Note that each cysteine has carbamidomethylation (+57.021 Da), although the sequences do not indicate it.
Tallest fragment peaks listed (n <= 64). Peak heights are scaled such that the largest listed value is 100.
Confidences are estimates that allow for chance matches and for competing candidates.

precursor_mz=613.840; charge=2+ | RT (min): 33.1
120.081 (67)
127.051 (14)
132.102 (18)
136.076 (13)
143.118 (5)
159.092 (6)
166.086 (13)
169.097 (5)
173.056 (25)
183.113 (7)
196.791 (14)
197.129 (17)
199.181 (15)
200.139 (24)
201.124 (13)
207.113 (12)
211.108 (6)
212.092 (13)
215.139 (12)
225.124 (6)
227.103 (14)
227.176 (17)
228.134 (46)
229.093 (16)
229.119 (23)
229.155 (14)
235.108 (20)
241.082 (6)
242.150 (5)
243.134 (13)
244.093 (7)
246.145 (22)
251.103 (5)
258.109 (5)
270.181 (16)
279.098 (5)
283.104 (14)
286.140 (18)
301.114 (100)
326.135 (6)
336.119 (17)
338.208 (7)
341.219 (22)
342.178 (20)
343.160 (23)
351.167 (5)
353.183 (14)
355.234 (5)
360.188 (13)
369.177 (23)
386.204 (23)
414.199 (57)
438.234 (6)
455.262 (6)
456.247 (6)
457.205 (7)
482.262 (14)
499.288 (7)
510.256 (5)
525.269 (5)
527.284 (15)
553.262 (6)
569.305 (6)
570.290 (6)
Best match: GDQLILNLNNI (99%)
Chemical formula: C53H91N15O18; Explained intensity: 46%; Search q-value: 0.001; Organism: Homo sapiens; Termini: one end was not made by the enzyme
Peak identities:
120.081 (67) "unassigned"
127.051 (14) "unassigned"
132.102 (18) "y1"
136.076 (13) "unassigned"
143.118 (5) "unassigned"
159.092 (6) "unassigned"
166.086 (13) "unassigned"
169.097 (5) "unassigned"
173.056 (25) "b2"
183.113 (7) "unassigned"
196.791 (14) "unassigned"
197.129 (17) "unassigned"
199.181 (15) "unassigned"
200.139 (24) "unassigned"
201.124 (13) "unassigned"
207.113 (12) "unassigned"
211.108 (6) "unassigned"
212.092 (13) "unassigned"
215.139 (12) "unassigned"
225.124 (6) "unassigned"
227.103 (14) "unassigned"
227.176 (17) "unassigned"
228.134 (46) "y2-H2O"
229.093 (16) "unassigned"
229.119 (23) "y2-NH3"
229.155 (14) "unassigned"
235.108 (20) "unassigned"
241.082 (6) "unassigned"
242.150 (5) "unassigned"
243.134 (13) "unassigned"
244.093 (7) "unassigned"
246.145 (22) "y2"
251.103 (5) "unassigned"
258.109 (5) "unassigned"
270.181 (16) "unassigned"
279.098 (5) "unassigned"
283.104 (14) "b3-H2O"
286.140 (18) "unassigned"
301.114 (100) "b3"
326.135 (6) "unassigned"
336.119 (17) "unassigned"
338.208 (7) "unassigned"
341.219 (22) "int ILN"
342.178 (20) "y3-H2O"
343.160 (23) "y3-NH3"
351.167 (5) "unassigned"
353.183 (14) "unassigned"
355.234 (5) "int QLI"
360.188 (13) "y3"
369.177 (23) "unassigned"
386.204 (23) "a4"
414.199 (57) "b4"
438.234 (6) "unassigned"
455.262 (6) "y4-H2O"
456.247 (6) "y4-NH3"
457.205 (7) "unassigned"
482.262 (14) "unassigned"
499.288 (7) "a5"
510.256 (5) "b5-NH3"
525.269 (5) "unassigned"
527.284 (15) "b5"
553.262 (6) "unassigned"
569.305 (6) "unassigned"
570.290 (6) "y5-NH3"

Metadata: Origin (species): Homo sapiens. Sample conditions: material: sputum. The digesting enzyme was trypsin. The instrument in this experiment was Q Exactive HF.